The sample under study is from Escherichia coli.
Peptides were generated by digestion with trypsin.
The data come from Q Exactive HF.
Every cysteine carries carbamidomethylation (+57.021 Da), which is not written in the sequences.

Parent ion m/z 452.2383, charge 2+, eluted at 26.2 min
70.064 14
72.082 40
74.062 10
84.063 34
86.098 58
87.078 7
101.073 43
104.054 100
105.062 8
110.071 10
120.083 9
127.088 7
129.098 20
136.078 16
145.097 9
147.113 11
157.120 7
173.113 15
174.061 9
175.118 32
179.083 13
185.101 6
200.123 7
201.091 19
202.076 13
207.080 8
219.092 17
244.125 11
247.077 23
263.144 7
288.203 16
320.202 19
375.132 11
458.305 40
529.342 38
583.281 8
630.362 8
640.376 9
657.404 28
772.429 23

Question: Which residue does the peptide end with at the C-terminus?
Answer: Residue: arginine (R).

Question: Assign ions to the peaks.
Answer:
| m/z | ion |
|---|---|
| 104.054 | imm(M) |
| 86.098 | imm(L/I) |
| 458.305 | y4 |
| 529.342 | y5 |
| 175.118 | y1 |
| 657.404 | y6 |
| 247.077 | b2 |
| 772.429 | y7 |
| 288.203 | y2 |
| 375.132 | b3 |
| 640.376 | y6-NH3 |

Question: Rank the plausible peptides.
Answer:
- MDQAGIIR - 0.99

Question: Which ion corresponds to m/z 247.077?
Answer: The identity of the m/z 247.077 peak is b2: the first 2 residues (MD), charge 1+.

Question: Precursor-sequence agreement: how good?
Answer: The error is -2.6 ppm, given a calculated m/z of 452.2395.